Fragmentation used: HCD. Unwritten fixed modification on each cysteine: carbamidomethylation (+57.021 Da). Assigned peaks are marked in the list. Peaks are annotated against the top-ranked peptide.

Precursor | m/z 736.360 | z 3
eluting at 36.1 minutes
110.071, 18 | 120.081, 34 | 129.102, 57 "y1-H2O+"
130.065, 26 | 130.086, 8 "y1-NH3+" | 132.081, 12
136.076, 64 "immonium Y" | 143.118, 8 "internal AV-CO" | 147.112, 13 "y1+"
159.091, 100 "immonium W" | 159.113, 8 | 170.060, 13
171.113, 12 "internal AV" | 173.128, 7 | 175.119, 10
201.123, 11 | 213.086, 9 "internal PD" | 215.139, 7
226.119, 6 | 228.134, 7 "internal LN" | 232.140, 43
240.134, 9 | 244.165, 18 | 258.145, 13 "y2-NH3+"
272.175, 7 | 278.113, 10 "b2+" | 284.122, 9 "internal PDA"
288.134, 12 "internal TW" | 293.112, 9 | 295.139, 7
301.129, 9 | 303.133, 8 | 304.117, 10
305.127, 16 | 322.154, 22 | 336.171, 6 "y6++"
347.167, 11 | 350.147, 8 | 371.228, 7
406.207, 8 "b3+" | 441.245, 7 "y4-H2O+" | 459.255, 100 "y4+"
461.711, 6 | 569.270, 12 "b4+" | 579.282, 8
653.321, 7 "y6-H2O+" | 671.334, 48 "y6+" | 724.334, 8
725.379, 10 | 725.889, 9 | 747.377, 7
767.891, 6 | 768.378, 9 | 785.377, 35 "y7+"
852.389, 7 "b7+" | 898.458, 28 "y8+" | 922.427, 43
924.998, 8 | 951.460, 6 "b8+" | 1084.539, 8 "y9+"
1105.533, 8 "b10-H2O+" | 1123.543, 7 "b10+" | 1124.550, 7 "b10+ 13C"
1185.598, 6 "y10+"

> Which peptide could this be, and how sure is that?
YNKYPDAVATWLNPDPSQK, 90%